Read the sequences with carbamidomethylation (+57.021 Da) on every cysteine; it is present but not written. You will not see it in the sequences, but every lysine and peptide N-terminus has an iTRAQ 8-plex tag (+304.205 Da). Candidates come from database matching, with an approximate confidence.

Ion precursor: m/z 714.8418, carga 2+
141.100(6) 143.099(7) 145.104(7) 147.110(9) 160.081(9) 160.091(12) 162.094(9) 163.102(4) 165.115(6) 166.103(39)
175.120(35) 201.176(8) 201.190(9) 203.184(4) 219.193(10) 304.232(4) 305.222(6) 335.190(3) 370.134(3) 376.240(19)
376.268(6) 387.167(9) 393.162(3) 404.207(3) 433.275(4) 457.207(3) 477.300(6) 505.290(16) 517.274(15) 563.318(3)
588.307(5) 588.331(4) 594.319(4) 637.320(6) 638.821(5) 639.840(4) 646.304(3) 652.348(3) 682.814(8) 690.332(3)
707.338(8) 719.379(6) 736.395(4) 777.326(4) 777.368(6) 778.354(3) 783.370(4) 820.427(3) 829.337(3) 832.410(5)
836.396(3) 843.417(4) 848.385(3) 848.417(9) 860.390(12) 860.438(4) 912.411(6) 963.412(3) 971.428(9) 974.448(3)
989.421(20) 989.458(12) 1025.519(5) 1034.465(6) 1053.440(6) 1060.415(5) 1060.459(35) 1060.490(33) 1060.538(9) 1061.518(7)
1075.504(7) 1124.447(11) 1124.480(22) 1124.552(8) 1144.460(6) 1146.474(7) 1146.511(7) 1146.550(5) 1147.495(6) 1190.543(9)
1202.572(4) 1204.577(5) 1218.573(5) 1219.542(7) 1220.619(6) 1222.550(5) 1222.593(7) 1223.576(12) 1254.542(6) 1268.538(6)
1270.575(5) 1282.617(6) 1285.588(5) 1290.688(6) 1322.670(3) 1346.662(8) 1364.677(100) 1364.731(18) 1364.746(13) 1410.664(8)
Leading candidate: AEM(ox)MELNDR (prob. 75%) / AEMM(ox)ELNDR (prob. 15%)
Protein match: Glial fibrillary acidic protein (GFAP, A0ABI7WV05)
Peak assignments (best match):
y1 175.12
y3-NH3 387.17
a2 477.30
b2 505.29
y4 517.27
b3-CH4SO 588.33
y5 646.30
y6 777.37
b4 783.37
b5-CH4SO 848.42
y7-CH4SO 860.39
b5 912.41
y8 1053.44
b8 1254.54

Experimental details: Taxon: Felis catus. Sample conditions: time: 7 days post-infection. Proteins were cut into peptides with trypsin. These spectra were measured on TripleTOF 5600.